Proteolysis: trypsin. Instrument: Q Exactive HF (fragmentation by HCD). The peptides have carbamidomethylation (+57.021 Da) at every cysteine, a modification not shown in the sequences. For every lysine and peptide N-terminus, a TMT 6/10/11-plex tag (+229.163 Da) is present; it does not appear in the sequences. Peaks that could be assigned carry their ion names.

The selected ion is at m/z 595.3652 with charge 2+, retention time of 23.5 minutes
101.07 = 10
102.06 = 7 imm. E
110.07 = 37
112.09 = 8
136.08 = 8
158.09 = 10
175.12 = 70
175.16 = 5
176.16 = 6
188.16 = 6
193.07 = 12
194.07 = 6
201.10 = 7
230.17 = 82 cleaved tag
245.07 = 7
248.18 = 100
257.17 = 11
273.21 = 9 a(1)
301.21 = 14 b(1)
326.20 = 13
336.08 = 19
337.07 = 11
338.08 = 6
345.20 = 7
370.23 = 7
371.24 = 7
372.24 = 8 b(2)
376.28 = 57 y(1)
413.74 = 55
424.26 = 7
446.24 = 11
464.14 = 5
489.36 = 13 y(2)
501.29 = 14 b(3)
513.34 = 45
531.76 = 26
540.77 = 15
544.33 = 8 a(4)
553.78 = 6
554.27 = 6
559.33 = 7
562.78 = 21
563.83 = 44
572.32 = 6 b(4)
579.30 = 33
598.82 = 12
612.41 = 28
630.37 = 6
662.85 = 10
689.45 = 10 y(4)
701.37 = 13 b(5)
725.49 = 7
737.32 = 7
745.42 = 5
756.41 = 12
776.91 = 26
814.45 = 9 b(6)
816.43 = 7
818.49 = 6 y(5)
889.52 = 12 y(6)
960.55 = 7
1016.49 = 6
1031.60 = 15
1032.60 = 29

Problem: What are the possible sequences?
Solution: AAEAELK (0.98)

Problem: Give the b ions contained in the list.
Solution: b1, b2, b3, b4, b5 and b6.

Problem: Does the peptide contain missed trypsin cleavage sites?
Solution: Missed sites: 0.

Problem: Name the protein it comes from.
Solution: Intraflagellar transport protein 56 (Ift56, Q5U2N8), residues 237 to 243.

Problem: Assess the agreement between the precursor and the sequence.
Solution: From the calculated m/z, 595.3633, an error of +3.2 ppm follows.